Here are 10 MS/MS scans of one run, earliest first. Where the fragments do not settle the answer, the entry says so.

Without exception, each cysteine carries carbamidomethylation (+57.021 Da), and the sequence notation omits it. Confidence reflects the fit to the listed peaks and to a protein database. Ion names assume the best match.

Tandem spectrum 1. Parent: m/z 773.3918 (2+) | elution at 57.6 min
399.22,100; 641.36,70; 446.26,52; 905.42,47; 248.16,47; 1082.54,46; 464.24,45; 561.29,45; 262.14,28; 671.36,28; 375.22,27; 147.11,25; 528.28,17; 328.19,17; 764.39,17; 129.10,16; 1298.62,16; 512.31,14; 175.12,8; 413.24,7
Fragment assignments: 147.11 y1; 248.16 y2; 464.24 y4; 905.42 y8; 528.28 b4; 641.36 b5; 1082.54 b9; 1298.62 b11; 129.10 y1-H2O; 764.39 p-H2O++
Best candidate: LREEIPQTN[+0.9840]SETK, 0.90
Modifications: deamidation on N9; Calculated mass: 1544.7682 Da; From protein: DNA-directed RNA polymerase subunit beta' (rpoC, Q88QP1); Residues: 201-213; Taxon: Pseudomonas putida; Measured neutral mass: 1544.769 Da

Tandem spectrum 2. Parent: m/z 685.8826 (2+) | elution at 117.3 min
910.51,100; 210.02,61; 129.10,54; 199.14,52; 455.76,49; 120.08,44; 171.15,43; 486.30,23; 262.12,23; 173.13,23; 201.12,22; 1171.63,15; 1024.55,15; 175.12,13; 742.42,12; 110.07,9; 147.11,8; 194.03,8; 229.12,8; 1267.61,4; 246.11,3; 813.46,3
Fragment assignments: 175.12 y1; 486.30 y4; 742.42 y6; 813.46 y7; 910.51 y8; 455.76 y8++; 1024.55 y9; 1171.63 y10; 199.14 b2; 171.15 a2; 262.12 int. FN; 120.08 immonium F
Best candidate: VVFNPAQQPTLR via the M+1 peak, 0.99
Modifications: none; Calculated mass: 1368.7514 Da; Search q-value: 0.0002; From protein: Hydrolase (PP_1126, Q88NS8); Residues: 99-110; Taxon: Pseudomonas putida; Measured neutral mass: 1369.751 Da (M+1 peak)

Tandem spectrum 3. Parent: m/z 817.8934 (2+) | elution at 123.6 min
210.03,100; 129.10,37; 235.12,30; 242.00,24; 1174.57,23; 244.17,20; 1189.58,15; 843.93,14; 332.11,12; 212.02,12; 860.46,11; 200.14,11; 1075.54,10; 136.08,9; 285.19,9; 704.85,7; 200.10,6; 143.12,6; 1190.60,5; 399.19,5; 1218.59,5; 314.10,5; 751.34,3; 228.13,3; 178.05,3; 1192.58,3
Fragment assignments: 244.17 y2; 860.46 y8; 1075.54 y10; 1189.58 y11; 332.11 b3; 129.10 y1-H2O; 314.10 b3-H2O
Best candidate: ESDINSQAMTELAPK via the M+1 peak, 0.90
Modifications: none; Calculated mass: 1632.7665 Da; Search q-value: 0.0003; From protein: Sugar ABC transporter, periplasmic sugar-binding protein (PP_2264, Q88KM6); Residues: 443-457; Taxon: Pseudomonas putida; Measured neutral mass: 1633.772 Da (M+1 peak)

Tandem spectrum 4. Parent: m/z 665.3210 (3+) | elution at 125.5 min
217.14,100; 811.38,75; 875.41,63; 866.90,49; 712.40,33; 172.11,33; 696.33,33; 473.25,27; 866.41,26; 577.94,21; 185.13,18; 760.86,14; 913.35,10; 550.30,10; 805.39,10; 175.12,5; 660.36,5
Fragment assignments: 175.12 y1; 660.36 y6; 473.25 y9++; 696.33 y13++; 760.86 y14++; 811.38 y15++; 875.41 y16++; 866.41 y16-H2O++; 866.90 y16-NH3++; 217.14 a2
Best candidate: MIQTQ[+0.9840]SMLDVADNSGARR, 0.90
Modifications: deamidation on Q5; Calculated mass: 1992.9357 Da; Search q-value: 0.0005; From protein: Large ribosomal subunit protein uL14 (rplN, Q88QM5); Residues: 1-18; Taxon: Pseudomonas putida; Measured neutral mass: 1992.941 Da

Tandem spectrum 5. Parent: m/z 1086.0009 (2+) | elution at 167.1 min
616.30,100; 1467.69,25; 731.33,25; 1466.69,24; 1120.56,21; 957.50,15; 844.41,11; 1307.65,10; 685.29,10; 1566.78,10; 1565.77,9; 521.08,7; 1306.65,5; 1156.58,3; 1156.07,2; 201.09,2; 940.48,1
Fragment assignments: 616.30 y5; 731.33 y6; 844.41 y7; 957.50 y8; 1120.56 y9; 1306.65 y11; 1466.69 y12; 1565.77 y13; 201.09 b2; 940.48 y8-NH3; 685.29 b7-H2O; 1307.65 y11 iso1; 1467.69 y12 iso1; 1566.78 y13 iso1
Best candidate: EAMGSQVCSVYLLDPETNR via the M+2 peak, 0.99
Modifications: only the fixed ones; Calculated mass: 2167.9878 Da; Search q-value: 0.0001; From protein: phosphoenolpyruvate--protein phosphotransferase (ptsP, Q88CN5); Residues: 31-49; Taxon: Pseudomonas putida; Measured neutral mass: 2169.987 Da (M+2 peak)

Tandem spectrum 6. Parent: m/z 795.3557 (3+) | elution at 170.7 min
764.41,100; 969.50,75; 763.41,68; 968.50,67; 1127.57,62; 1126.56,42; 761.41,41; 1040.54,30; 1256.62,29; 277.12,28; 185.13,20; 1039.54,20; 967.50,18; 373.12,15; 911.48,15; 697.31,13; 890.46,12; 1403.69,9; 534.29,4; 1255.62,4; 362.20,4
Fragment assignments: 362.20 y3; 534.29 y5; 761.41 y8; 890.46 y9; 697.31 y13++
Best candidate: IGDSSVM[+15.9949]LGDPCDMEGGLTASQK, 0.50; else IGDSSLMLGDPCDMEGGLTASQK via the M+2 peak, 0.10; else other, 0.40
Different peptides fit this precursor.
Measured neutral mass: 2383.045 Da

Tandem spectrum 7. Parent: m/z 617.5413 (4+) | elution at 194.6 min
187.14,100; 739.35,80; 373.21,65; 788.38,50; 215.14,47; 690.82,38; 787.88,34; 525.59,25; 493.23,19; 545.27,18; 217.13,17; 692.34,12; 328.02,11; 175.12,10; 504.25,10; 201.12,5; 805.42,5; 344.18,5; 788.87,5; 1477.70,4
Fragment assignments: 373.21 y3; 504.25 y4; 690.82 y11++; 1477.70 y12; 739.35 y12++; 493.23 y12+++; 787.88 y13++; 525.59 y13+++; 215.14 b2; 344.18 b3; 187.14 a2; 788.38 y13++ iso1
Best candidate: TLEWSTSSPPPFYNFAHMPEK via the M+1 peak, 0.90
Modifications: none; Calculated mass: 2465.1362 Da; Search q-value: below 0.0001; Measured neutral mass: 2466.136 Da (M+1 peak)

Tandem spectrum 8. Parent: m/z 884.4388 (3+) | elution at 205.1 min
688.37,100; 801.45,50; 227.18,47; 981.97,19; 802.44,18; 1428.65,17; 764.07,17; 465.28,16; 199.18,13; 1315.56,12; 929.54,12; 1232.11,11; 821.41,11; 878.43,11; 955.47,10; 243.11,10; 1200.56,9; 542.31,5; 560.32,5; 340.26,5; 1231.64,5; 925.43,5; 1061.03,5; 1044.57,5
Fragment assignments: 560.32 y6; 688.37 y8; 801.45 y9; 929.54 y10; 465.28 y10++; 1044.57 y11; 1231.64 y24++; 821.41 y24+++; 925.43 b17++; 981.97 b18++; 542.31 y6-H2O; 878.43 p-NH3+++
Best candidate: GMGN[+0.9840]GDNFKHLYSLADKLGAAVGASR via the M+1 peak, 0.50; else GMGNGDN[+0.9840]FKHLYSLADKLGAAVGASR via the M+1 peak, 0.10; else other, 0.40
Measured neutral mass: 2650.295 Da (M+1 peak)

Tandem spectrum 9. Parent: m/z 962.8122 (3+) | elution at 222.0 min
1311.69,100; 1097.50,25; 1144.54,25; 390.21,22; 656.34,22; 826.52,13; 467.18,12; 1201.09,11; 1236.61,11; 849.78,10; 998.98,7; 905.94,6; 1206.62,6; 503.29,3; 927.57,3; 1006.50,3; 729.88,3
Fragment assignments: 1006.50 y8; 1206.62 y10; 905.94 y15++; 998.98 y16++; 1144.54 y18++; 1201.09 y19++; 1236.61 y20++
Best candidate: LATQALYQWHMAQHSLNEIEAQFR via the M+1 peak, 0.90
Modifications: none; Calculated mass: 2884.4079 Da; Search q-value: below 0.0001; From protein: Transcription antitermination protein NusB (nusB, Q88QH5); Residues: 34-57; Taxon: Pseudomonas putida; Measured neutral mass: 2885.415 Da (M+1 peak)

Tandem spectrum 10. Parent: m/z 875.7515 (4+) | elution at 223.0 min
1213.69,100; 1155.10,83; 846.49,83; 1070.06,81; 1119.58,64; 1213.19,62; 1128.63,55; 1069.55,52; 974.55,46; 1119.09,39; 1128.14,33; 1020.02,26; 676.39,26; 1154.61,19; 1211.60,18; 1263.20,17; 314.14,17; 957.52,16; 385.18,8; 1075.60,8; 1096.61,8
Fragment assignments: 676.39 y6; 846.49 y8; 974.55 y9; 1128.14 b20++; 1213.19 b22++; 957.52 y9-NH3; 1213.69 b22++ iso1
Best candidate: LVTAIIKPFKLDDVRESLSEIGVQGITVTEVK via the M+2 peak, 0.60; else other, 0.40
Measured neutral mass: 3498.977 Da (M+2 peak)

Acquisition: In terms of species, the sample is from Pseudomonas putida KT2440. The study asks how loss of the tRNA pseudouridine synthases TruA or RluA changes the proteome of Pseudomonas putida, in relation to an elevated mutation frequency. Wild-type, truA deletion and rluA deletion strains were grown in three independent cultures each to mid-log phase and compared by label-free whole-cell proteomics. Sample conditions: strain: PaW85 (KT2440 isogenic); material: whole cells; genotype: rluA deletion; medium: M9 glucose + casamino acids; time: mid-log phase. Enzymatic digestion was performed using trypsin. Note that the instrument was LTQ Orbitrap XL.